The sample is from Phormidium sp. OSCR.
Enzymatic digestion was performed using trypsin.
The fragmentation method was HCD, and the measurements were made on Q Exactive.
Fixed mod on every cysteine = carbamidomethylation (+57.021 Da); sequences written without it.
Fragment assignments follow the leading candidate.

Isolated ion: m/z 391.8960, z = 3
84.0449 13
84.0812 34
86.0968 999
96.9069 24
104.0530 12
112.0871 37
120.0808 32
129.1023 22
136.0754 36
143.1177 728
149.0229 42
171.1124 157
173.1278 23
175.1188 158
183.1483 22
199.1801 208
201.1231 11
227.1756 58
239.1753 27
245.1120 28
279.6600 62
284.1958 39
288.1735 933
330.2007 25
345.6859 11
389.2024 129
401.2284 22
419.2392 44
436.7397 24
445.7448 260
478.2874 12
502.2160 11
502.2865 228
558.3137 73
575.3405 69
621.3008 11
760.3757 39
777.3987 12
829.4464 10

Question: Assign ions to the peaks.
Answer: {"y1": 175.12, "y3": 478.29, "y4": 575.34, "y4 2+": 288.17, "y5 2+": 345.69, "y6": 777.40, "y6 2+": 389.20, "y7 2+": 445.74, "y8 2+": 502.29, "b2": 171.11, "b3": 284.20, "y4-NH3": 558.31, "y4-NH3 2+": 279.66, "y6-NH3": 760.38, "y7-H2O 2+": 436.74, "a2": 143.12, "internal-LS-CO": 173.13, "internal-LL-CO": 199.18, "internal-LS": 201.12, "internal-LL": 227.18, "internal-PFR": 401.23, "immonium L/I": 86.10, "immonium R-NH3": 112.09, "immonium F": 120.08}

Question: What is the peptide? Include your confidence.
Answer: GLLLSDPFRR
Probability correct: 99%

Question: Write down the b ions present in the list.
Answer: b2 and b3.